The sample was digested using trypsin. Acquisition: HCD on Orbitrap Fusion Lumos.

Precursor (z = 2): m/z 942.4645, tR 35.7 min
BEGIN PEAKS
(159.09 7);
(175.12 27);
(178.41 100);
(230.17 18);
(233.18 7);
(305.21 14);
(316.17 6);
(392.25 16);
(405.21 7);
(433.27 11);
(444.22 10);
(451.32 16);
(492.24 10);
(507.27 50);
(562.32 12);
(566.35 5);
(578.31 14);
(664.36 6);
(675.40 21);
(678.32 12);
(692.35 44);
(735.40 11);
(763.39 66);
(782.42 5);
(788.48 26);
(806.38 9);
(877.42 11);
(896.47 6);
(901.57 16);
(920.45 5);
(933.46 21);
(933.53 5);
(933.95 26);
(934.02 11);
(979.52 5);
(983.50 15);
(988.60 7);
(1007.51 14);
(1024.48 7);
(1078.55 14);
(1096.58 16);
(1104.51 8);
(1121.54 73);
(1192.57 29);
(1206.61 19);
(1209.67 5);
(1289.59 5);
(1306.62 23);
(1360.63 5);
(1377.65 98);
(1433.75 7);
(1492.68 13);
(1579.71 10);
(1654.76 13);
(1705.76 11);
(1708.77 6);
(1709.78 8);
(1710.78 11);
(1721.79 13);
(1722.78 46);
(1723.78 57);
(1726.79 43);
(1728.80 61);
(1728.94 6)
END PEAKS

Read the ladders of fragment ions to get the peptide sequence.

With m/z 942.4645 and charge 2+, the precursor has a neutral mass of 1882.914 Da.

y ladder, read from the C-terminal end, beginning with water plus a proton (19.018):
y1 175.12: +156.10 = R
y3 405.21: +230.09 = a gap that could be E + T, or M + V
y4 492.24: +87.03 = S
y5 678.32: +186.08 = W
y6 806.38: +128.06 = Q
y7 877.42: +71.04 = A
y8 1024.48: +147.06 = F
y9 1121.54: +97.06 = P
y10 1192.57: +71.03 = A
y11 1306.62: +114.05 = N
y12 1377.65: +71.03 = A
y13 1492.68: +115.03 = D
From the end of the y ladder to the whole peptide (MH+): 391.24 = S with the terminal +304.21

b ladder, starting at 1.007 for a proton, read from the N-terminus:
b1 392.25: +391.24 = S with the terminal +304.21
b2 507.27: +115.02 = D
b3 578.31: +71.04 = A
b4 692.35: +114.04 = N
b5 763.39: +71.04 = A
b7 1007.51: +244.12 = a gap that could be F + P, or L/I + M
b8 1078.55: +71.04 = A
b9 1206.61: +128.06 = Q

These steps get as far as [+304.2071]-SDANAPFAQWS[230.09]R, leaving the gaps open.

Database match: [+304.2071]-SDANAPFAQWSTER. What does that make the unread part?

Gap 230.09 -> TE (230.090)
Whole peptide: calculated 1882.913 Da, measured 1882.914.

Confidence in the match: almost certain
Assigned peaks:
ion	m/z
y12	1377.65
y9	1121.54
b5	763.39
b2	507.27
b4	692.35
y10	1192.57
y1	175.12
prec-NH3²⁺	933.95
y11	1306.62
prec-H2O²⁺	933.46
b9	1206.61
b1	392.25
whole tag	305.21
b3	578.31
b7	1007.51
b8	1078.55
y13	1492.68
y5	678.32
a5	735.40
y7	877.42
y4	492.24
internal PFAQ	444.22
y6	806.38
y9-NH3	1104.51
Imm-W	159.09
y8	1024.48
y3	405.21
internal APF	316.17
a4	664.36
y11-NH3	1289.59
a7	979.52
y12-NH3	1360.63
Further peaks fit a co-eluting peptide: [+304.2071]-QELILSNSEDK[+304.2071] [z=2] - y1 451.32, b2 562.32, y2 566.35, b3 675.40, y4 782.42, b4 788.48, y5 896.47, b5 901.57, y6 983.50, b6 988.60, y7 1096.58, y8 1209.67, b10 1433.75